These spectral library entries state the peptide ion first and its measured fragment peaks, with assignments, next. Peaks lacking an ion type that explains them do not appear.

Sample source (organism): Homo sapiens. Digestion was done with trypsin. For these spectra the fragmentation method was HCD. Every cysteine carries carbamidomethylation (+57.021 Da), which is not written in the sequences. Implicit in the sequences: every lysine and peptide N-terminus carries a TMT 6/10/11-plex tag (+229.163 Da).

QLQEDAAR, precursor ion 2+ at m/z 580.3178
[102.056, 8] = E immonium;
[112.087, 20] = R-17 immonium;
[158.093, 22] = y1-17;
[175.119, 100] = y1;
[229.130, 7] = y2-17;
[230.170, 62] = whole tag;
[317.193, 80] = y3;
[330.234, 25] = a1;
[358.229, 59] = b1;
[432.220, 19] = y4;
[471.313, 25] = b2;
[571.805, 9] = prec-17(2+);
[599.372, 11] = b3;
[689.320, 7] = y6;
[802.405, 36] = y7;
[843.441, 65] = b5;
[914.480, 11] = b6
Probability correct: 0.99

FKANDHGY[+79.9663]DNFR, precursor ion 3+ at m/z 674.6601
[110.072, 20] = H immonium;
[112.087, 16] = R-17 immonium;
[120.081, 20] = F immonium;
[158.092, 14] = y1-17;
[175.119, 56] = y1;
[216.042, 9] = Y(ph) immonium;
[230.170, 78] = whole tag;
[322.187, 19] = y2;
[349.244, 11] = a1;
[377.239, 13] = b1;
[419.203, 7] = y3-17;
[436.230, 65] = y3;
[460.292, 20] = b4(2+);
[517.805, 100] = b5(2+);
[586.334, 19] = b6(2+);
[614.845, 7] = b7(2+);
[668.989, 33] = prec-17(3+);
[851.309, 17] = y6;
[988.366, 44] = y7
Probability correct: 0.99

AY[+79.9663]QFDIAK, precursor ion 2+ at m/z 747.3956
[120.081, 8] = F immonium;
[136.076, 10] = Y immonium;
[216.042, 11] = Y(ph) immonium;
[230.170, 100] = whole tag;
[273.212, 14] = a1;
[301.207, 29] = b1;
[376.275, 46] = y1;
[447.312, 31] = y2;
[544.236, 17] = b2;
[560.396, 46] = y3;
[644.301, 16] = a3;
[672.294, 18] = b3;
[675.421, 11] = y4;
[698.404, 24] = prec-98(2+);
[738.388, 19] = prec-18(2+);
[791.368, 10] = a4;
[819.365, 10] = b4;
[822.491, 17] = y5;
[933.524, 4] = y6-17;
[934.390, 73] = b5;
[950.548, 7] = y6;
[1019.479, 8] = a6;
[1047.473, 24] = b6;
[1118.512, 16] = b7
Probability correct: 0.99